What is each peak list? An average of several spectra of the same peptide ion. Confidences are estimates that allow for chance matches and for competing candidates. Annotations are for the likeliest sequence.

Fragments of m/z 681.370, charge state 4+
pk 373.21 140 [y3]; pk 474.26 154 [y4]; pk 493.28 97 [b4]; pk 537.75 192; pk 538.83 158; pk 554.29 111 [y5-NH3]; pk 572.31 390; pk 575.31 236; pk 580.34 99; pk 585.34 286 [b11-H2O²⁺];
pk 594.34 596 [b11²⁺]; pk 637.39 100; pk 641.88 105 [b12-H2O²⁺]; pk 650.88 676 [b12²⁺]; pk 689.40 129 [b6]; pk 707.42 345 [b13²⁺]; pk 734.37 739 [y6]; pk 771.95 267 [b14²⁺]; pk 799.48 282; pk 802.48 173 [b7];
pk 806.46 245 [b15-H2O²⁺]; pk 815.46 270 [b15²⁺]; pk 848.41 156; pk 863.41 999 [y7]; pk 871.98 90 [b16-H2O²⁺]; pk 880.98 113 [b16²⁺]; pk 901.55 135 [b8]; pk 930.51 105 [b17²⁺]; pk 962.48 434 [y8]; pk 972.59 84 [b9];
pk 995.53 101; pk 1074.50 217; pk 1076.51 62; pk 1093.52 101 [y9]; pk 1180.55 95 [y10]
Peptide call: HLNKPVIVASQLLESMVEYPTPTR [high]
Calculated mass: 2721.4524 Da; Intensity explained: 76%

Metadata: The origin of the sample is Zea mays. Precursors were fragmented using CID.